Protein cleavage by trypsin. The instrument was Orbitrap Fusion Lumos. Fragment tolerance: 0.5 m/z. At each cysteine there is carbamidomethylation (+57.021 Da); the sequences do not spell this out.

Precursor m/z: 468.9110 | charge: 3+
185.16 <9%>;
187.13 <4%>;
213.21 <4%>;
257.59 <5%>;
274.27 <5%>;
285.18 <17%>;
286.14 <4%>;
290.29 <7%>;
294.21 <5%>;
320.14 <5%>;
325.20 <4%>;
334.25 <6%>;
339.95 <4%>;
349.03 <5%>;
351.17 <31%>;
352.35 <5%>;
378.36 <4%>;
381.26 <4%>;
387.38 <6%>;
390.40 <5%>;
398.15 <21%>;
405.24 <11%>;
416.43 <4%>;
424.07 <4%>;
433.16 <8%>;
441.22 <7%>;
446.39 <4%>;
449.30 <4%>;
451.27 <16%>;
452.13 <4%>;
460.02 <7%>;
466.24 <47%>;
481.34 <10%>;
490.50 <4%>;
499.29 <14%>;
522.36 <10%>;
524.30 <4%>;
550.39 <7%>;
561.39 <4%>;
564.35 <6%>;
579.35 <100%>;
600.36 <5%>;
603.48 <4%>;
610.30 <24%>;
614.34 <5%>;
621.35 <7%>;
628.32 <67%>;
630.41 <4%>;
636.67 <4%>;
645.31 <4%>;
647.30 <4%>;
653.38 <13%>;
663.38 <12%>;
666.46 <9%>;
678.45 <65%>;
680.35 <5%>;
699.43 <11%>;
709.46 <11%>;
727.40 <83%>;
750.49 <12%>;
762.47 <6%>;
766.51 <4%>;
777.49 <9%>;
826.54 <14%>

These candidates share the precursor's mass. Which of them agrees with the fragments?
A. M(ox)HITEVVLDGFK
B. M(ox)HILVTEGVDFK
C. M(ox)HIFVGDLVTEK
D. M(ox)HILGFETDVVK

A fits best.

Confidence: almost certain
What each peak is:
  294.21 y2
  351.17 y3
  466.24 y4
  579.35 y5
  678.45 y6
  777.49 y7
  285.18 b2
  398.15 b3
  499.29 b4
  628.32 b5
  727.40 b6
  826.54 b7
  334.25 y3-NH3
  481.34 b4-H2O
  610.30 b5-H2O
  709.46 b6-H2O
  352.35 y3 13C